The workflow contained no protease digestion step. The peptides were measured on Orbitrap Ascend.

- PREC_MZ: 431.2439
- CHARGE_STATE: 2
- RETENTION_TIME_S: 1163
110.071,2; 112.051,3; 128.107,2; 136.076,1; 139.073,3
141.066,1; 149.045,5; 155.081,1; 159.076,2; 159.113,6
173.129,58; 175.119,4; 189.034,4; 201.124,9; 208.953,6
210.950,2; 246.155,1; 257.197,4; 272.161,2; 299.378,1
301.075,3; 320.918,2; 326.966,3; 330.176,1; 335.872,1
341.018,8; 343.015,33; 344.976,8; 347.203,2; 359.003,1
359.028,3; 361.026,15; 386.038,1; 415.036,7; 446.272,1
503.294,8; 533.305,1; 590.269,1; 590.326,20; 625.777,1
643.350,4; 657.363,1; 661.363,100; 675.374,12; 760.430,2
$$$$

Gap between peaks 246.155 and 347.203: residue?
Spacing 101.048 -> threonine (T), residue mass 101.048.

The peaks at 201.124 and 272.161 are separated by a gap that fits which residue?
For a gap of 71.037, the match is alanine (A), with residue mass 71.037.

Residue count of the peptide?
It contains 9 residues.

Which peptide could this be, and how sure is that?
TVASGVTAR - high / TVASGTVAR - very low

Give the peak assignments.
y1 +R at 175.119, y2 +A at 246.155, y3 +T at 347.203, y4 +V at 446.272, y5 +G at 503.294, y6 +S at 590.326, y7 +A at 661.363, y8 +V at 760.430, b2 +TV at 201.124, b3 +A at 272.161, y3-NH3 at 330.176, y7-H2O at 643.350, a2 at 173.129, int AS-H2O at 141.066, int AS at 159.076

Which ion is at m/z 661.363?
That's y7 at m/z 661.363, in other words the last 7 residues (ASGVTAR), charge 1+.